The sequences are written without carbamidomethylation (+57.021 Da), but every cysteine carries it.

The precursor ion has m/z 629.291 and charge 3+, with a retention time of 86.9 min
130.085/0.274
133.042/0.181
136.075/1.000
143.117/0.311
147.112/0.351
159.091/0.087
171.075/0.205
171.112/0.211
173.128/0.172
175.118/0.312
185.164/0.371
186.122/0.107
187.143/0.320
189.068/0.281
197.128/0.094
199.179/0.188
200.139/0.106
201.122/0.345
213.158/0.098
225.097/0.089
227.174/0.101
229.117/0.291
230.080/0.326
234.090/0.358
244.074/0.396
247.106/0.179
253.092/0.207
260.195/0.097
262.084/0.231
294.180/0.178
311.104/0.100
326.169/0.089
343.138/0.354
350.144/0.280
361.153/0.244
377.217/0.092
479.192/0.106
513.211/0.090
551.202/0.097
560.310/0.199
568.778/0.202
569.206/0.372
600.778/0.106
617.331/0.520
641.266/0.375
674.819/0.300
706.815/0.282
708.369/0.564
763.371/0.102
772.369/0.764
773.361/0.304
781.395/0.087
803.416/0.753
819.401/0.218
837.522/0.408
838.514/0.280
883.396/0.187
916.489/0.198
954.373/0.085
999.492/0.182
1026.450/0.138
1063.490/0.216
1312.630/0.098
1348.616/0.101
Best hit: CTVLPDHYQPSFM[Oxidation]FK
Certainty: 99%
Mods: oxidation on M13
Molecular formula: C86H124N20O24S2
Share of listed intensity explained: 46%
Bond coverage: 8 of 14
Observed mass: 1884.851 Da
Interpreted peaks:
130.085/0.274 "y(1)-NH3"
133.042/0.181 "a(1)"
136.075/1.000 "Imm-Y"
143.117/0.311 "none"
147.112/0.351 "y(1)"
159.091/0.087 "none"
171.075/0.205 "none"
171.112/0.211 "none"
173.128/0.172 "none"
175.118/0.312 "none"
185.164/0.371 "none"
186.122/0.107 "none"
187.143/0.320 "none"
189.068/0.281 "none"
197.128/0.094 "none"
199.179/0.188 "none"
200.139/0.106 "none"
201.122/0.345 "none"
213.158/0.098 "none"
225.097/0.089 "none"
227.174/0.101 "none"
229.117/0.291 "none"
230.080/0.326 "none"
234.090/0.358 "a(2)"
244.074/0.396 "b(2)-H2O"
247.106/0.179 "none"
253.092/0.207 "none"
260.195/0.097 "none"
262.084/0.231 "b(2)"
294.180/0.178 "y(2)"
311.104/0.100 "none"
326.169/0.089 "LPD internal"
343.138/0.354 "b(3)-H2O"
350.144/0.280 "PDH internal"
361.153/0.244 "b(3)"
377.217/0.092 "y(3)-CH4SO"
479.192/0.106 "PSFM[Oxidation] internal"
513.211/0.090 "PDHY internal"
551.202/0.097 "none"
560.310/0.199 "none"
568.778/0.202 "y(9)-CH4SO 2+"
569.206/0.372 "none"
600.778/0.106 "y(9) 2+"
617.331/0.520 "none"
641.266/0.375 "PDHYQ internal"
674.819/0.300 "y(11)-CH4SO 2+"
706.815/0.282 "y(11) 2+"
708.369/0.564 "y(6)-CH4SO"
763.371/0.102 "none"
772.369/0.764 "y(6)"
773.361/0.304 "none"
781.395/0.087 "none"
803.416/0.753 "none"
819.401/0.218 "none"
837.522/0.408 "none"
838.514/0.280 "none"
883.396/0.187 "y(7)-NH3"
916.489/0.198 "none"
954.373/0.085 "none"
999.492/0.182 "y(8)-CH4SO"
1026.450/0.138 "none"
1063.490/0.216 "y(8)"
1312.630/0.098 "none"
1348.616/0.101 "none"

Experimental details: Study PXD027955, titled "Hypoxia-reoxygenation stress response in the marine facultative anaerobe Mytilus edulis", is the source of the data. Sample organism: Mytilus edulis. Sample details: material: digestive gland mitochondria; extract: phosphoprotein enrichment; treatment: hypoxia-reoxygenation (10 min anoxia, 15 min reoxygenation). The peptides result from digestion with trypsin. The instrument was Q Exactive.